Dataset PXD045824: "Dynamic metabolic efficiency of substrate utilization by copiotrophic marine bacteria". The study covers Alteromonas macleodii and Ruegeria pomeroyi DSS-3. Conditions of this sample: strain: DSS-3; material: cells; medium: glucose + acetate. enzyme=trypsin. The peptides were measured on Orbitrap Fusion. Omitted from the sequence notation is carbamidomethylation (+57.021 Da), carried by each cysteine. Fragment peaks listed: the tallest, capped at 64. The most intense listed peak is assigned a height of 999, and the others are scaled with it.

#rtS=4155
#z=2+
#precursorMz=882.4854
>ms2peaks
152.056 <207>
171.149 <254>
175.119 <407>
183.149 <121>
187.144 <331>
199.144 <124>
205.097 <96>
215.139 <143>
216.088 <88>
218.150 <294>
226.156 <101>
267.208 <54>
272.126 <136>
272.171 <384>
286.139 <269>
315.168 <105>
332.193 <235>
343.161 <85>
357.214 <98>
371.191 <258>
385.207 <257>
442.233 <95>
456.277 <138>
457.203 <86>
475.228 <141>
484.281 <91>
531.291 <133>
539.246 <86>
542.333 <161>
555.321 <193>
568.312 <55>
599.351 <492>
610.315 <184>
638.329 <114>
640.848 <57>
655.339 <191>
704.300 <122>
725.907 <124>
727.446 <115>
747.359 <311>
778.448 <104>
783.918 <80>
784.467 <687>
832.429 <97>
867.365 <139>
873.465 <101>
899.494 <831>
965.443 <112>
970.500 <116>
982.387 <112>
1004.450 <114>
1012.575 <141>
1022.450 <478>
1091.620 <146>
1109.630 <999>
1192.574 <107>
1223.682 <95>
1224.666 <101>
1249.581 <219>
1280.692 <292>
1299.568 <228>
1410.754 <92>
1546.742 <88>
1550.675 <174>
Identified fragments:
y2: 218.150
y3: 332.193
y5: 542.333
y6: 599.351
y7: 727.446
y8: 784.467
y9: 899.494
y10: 1012.575
y11: 1109.630
y11(2+): 555.321
y12: 1223.682
y13: 1280.692
y13(2+): 640.848
y15(2+): 725.907
b2: 199.144
b4: 371.191
b5: 484.281
b7: 655.339
y3-NH3: 315.168
y11-H2O: 1091.620
a2: 171.149
prec-H2O(2+): 873.465
int(VDG): 272.126
int(DGL): 286.139
int(DGLG): 343.161
int(VDGL): 385.207
int(PIDGKG): 568.312
Likeliest peptide: VVDGLGNPIDGKGPINAK (very strong, 99%)
Mass error: -0.9 ppm
Cleavages seen: 14 of 17
Organism: Ruegeria pomeroyi
Measured neutral mass: 1762.956 Da
Stretches of unproven order: P14-I15, A17-K18